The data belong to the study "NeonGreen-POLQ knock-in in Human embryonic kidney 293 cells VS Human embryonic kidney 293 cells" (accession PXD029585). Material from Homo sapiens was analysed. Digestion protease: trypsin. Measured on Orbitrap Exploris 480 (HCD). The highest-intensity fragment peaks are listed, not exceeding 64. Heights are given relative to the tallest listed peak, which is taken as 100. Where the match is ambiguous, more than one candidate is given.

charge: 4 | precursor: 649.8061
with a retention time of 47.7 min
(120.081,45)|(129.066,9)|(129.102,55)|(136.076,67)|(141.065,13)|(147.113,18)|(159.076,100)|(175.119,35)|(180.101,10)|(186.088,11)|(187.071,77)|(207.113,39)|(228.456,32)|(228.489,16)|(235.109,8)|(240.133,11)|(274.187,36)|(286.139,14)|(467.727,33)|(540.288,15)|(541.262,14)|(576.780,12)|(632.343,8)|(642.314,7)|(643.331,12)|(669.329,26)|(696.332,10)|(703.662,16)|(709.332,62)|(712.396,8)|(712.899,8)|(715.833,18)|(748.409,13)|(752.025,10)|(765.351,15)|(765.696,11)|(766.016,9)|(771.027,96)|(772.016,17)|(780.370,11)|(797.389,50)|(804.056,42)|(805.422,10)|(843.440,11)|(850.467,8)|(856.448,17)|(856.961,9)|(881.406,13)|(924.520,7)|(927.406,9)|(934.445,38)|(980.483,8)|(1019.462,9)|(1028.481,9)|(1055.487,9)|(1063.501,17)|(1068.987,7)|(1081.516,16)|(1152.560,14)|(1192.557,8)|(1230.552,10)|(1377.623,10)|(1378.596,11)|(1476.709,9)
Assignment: DAVGQPPRETDFMAFHQEHEVR - 0.99
Mods: none
Calculated monoisotopic mass: 2595.1925 Da
Precursor mass error: +1.1 ppm
Share of listed intensity explained: 58%
Bonds covered: 13 of 21
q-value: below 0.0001
Measured neutral mass: 2595.195 Da
Order taken from the database: D1-A2, P6-D11, F12-M13, H19-E20
Fragment matches: 175.119 (y1); 274.187 (y2); 540.288 (y4); 669.329 (y5); 797.389 (y6); 934.445 (y7); 467.727 (y7 2+); 1081.516 (y8); 541.262 (y8 2+); 1152.560 (y9); 576.780 (y9 2+); 715.833 (y11 2+); 1063.501 (y17 2+); 709.332 (y17 3+); 752.025 (y18 3+); 771.027 (y19 3+); 804.056 (y20 3+); 187.071 (b2); 286.139 (b3); 780.370 (y6-NH3); 159.076 (a2); 186.088 (internal GQ); 696.332 (internal PPRETD); 120.081 (immonium F)